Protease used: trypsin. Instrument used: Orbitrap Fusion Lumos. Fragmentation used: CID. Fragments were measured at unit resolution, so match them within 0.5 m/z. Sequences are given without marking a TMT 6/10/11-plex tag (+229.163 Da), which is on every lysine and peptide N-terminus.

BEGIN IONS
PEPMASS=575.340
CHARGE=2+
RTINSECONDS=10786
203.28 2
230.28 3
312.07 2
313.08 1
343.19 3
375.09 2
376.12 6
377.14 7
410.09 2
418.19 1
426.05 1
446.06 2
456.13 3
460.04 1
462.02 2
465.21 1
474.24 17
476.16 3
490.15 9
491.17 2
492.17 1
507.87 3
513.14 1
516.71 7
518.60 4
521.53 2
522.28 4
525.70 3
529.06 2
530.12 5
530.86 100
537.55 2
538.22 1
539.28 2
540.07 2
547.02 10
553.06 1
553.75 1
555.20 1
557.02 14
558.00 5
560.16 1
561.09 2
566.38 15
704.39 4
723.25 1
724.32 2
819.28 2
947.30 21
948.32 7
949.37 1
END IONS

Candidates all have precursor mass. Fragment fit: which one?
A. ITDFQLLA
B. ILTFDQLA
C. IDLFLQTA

It's B: ILTFDQLA. Matched b and y fragment ions: 3 for A, 8 for B and 1 for C.

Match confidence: secure
Identified fragments:
947.30 → b6
566.38 → precursor-H2O(2+)
557.02 → b3
948.32 → b6 M+1
558.00 → b3 M+1
704.39 → b4
343.19 → b1
456.13 → b2